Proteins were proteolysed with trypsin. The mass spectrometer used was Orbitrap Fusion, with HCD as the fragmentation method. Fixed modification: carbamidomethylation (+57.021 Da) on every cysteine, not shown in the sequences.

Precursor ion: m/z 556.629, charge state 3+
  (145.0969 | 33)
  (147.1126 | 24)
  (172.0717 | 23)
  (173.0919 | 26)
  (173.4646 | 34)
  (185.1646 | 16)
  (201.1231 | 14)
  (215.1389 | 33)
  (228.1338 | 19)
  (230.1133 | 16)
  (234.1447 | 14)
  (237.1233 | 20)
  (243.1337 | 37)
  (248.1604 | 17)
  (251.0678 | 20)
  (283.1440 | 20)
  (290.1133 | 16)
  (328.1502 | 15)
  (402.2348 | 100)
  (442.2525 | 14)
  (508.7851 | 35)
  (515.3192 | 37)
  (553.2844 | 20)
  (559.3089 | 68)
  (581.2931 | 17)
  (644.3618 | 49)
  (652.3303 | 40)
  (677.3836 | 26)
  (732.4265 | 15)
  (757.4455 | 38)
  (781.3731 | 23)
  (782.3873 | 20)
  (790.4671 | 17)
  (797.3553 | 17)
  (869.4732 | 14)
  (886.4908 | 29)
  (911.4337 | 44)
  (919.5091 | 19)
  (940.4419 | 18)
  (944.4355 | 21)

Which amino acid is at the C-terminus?
K, lysine.

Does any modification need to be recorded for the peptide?
None.

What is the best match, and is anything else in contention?
GRNPQTGAEIEIPASK
Assignment confidence: secure

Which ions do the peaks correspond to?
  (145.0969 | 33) [n/a]
  (147.1126 | 24) [y1]
  (172.0717 | 23) [n/a]
  (173.0919 | 26) [n/a]
  (173.4646 | 34) [n/a]
  (185.1646 | 16) [n/a]
  (201.1231 | 14) [n/a]
  (215.1389 | 33) [n/a]
  (228.1338 | 19) [n/a]
  (230.1133 | 16) [int TGA]
  (234.1447 | 14) [y2]
  (237.1233 | 20) [n/a]
  (243.1337 | 37) [n/a]
  (248.1604 | 17) [n/a]
  (251.0678 | 20) [n/a]
  (283.1440 | 20) [n/a]
  (290.1133 | 16) [n/a]
  (328.1502 | 15) [n/a]
  (402.2348 | 100) [y4]
  (442.2525 | 14) [n/a]
  (508.7851 | 35) [n/a]
  (515.3192 | 37) [y5]
  (553.2844 | 20) [b5]
  (559.3089 | 68) [n/a]
  (581.2931 | 17) [n/a]
  (644.3618 | 49) [y6]
  (652.3303 | 40) [n/a]
  (677.3836 | 26) [n/a]
  (732.4265 | 15) [n/a]
  (757.4455 | 38) [y7]
  (781.3731 | 23) [n/a]
  (782.3873 | 20) [b8]
  (790.4671 | 17) [n/a]
  (797.3553 | 17) [n/a]
  (869.4732 | 14) [n/a]
  (886.4908 | 29) [y8]
  (911.4337 | 44) [b9]
  (919.5091 | 19) [n/a]
  (940.4419 | 18) [n/a]
  (944.4355 | 21) [n/a]

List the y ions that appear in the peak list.
y1, y2, y4, y5, y6, y7 and y8.